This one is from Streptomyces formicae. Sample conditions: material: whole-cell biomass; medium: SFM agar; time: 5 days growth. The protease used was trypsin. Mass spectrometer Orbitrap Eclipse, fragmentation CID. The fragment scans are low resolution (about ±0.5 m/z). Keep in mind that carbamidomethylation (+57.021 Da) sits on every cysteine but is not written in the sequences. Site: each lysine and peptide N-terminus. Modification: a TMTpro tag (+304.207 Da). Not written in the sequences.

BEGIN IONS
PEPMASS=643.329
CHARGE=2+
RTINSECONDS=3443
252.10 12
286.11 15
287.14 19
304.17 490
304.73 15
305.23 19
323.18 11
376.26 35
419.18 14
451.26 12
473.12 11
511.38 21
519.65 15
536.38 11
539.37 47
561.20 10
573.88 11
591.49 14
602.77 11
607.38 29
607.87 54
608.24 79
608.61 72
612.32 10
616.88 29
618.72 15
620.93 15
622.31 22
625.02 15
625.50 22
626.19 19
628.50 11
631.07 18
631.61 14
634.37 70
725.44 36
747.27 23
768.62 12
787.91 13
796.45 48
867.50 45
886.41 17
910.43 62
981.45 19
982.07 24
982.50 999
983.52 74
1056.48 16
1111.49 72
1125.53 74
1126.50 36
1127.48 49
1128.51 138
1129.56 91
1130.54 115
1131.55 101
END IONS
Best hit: AYWAADER
Confidence: 0.99
Calculated monoisotopic mass: 1284.6423 Da; Intensity explained: 60%; Bonds covered: 7 of 7; From protein: Transcriptional regulator, GntR family (KY5_7941, A0A291QMM7); Measured neutral mass: 1284.643 Da; Order not fixed by the main ion series: none
Fragment assignments: [(304.17, "y2"), (376.26, "b1"), (511.38, "a2"), (539.37, "b2"), (634.37, "prec-H2O²⁺"), (725.44, "b3"), (747.27, "y6"), (796.45, "b4"), (867.50, "b5"), (910.43, "y7"), (982.50, "b6"), (983.52, "b6 isotope"), (1111.49, "b7")]